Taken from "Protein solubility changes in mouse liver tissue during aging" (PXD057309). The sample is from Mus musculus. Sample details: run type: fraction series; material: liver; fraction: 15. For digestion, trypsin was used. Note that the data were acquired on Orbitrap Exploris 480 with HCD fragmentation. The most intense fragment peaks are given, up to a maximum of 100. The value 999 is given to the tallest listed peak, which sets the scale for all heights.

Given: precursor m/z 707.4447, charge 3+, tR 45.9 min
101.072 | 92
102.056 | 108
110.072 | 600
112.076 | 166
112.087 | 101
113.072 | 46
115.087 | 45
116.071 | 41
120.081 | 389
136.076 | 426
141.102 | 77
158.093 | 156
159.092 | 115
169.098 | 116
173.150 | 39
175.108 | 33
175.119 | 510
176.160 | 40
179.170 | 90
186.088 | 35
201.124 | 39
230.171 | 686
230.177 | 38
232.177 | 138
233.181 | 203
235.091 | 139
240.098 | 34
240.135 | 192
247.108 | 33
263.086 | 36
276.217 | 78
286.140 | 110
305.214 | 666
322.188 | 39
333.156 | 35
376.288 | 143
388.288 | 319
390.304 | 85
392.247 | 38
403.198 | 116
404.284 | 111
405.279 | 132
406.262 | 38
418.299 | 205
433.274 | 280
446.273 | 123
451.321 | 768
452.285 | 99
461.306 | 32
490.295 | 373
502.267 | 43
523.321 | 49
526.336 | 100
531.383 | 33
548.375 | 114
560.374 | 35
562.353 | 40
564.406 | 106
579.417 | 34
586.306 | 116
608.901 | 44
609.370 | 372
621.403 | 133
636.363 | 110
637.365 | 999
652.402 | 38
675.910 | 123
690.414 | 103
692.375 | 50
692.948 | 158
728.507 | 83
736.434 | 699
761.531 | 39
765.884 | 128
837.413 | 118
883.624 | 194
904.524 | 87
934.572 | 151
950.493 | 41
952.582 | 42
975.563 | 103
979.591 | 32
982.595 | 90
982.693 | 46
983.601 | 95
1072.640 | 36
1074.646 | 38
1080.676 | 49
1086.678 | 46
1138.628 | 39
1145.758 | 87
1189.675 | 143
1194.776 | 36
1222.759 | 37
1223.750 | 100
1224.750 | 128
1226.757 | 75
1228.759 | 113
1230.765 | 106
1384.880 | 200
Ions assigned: 101.072 is Imm-Q, 120.081 is Imm-F, 136.076 is Imm-Y, 240.135 is int(PAA), 305.214 is whole tag, 403.198 is int(PAAY), 405.279 is a1, 433.274 is b1, 451.321 is y1, 490.295 is b2, 502.267 is int(PAAYV), 608.901 is y5^2+, 609.370 is a3, 637.365 is b3, 692.948 is y7^2+, 736.434 is b4, 883.624 is y2, 904.524 is b6, 934.572 is int(PAAYVK[+304.2071]), 975.563 is b7, 982.693 is y3, 1138.628 is b8, 1145.758 is y4, 1384.880 is y7
Proposed peptide: [+304.2071]-QGFVPAAYVK[+304.2071]K[+304.2071]
Est. probability: 99%
Alternatives: none
Precursor error: +6.9 ppm
Explained intensity: 46%
Bonds covered: 9 of 10
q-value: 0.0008
Protein: Spectrin alpha chain, non-erythrocytic 1 (Sptan1, P16546)
Taxon: Mus musculus
Observed mass: 2119.312 Da
Stretches of unproven order: P5-A6